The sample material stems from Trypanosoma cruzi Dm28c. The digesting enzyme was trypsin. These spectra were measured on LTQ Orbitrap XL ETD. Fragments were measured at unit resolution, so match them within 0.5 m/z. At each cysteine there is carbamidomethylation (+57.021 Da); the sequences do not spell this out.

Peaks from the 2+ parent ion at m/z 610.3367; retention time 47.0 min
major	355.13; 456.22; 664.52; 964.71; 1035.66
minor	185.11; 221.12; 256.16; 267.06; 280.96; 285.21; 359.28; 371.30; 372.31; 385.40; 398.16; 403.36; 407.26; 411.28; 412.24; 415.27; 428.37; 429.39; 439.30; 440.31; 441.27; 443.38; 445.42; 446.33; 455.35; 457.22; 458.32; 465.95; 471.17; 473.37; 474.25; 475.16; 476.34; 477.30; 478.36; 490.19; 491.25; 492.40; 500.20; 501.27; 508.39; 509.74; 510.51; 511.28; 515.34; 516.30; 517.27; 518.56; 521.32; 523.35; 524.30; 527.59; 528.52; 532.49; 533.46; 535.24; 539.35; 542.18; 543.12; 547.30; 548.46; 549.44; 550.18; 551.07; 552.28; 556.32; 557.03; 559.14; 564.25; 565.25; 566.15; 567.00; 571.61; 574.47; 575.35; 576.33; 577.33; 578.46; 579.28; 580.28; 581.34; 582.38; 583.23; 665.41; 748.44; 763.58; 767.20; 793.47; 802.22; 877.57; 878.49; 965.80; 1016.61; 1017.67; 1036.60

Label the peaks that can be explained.
185.11: b(2) | 256.16: b(3) | 407.26: y(3) | 429.39: a(5) | 439.30: b(5)-18 or y(8)^2 | 478.36: y(4) | 518.56: y(10)^2 | 539.35: b(6)-17 | 549.44: y(5) | 556.32: b(6) | 664.52: y(6) | 665.41: y(6)+i | 763.58: y(7) | 877.57: y(8) | 878.49: y(8)+i | 964.71: y(9) | 965.80: y(9)+i | 1035.66: y(10) | 1036.60: y(10)+i

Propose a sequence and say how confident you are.
AIASNVDAAFLK 0.99

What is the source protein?
26S protease regulatory subunit (TCDM_00379, V5BSS5), residues 195 to 206.

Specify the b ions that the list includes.
b2, b3 and b6.

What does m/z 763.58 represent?
The signal at m/z 763.58 corresponds to y(7), namely the last 7 residues (VDAAFLK), charge 1+.

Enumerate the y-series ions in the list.
y3, y4, y5, y6, y7, y8, y9 and y10.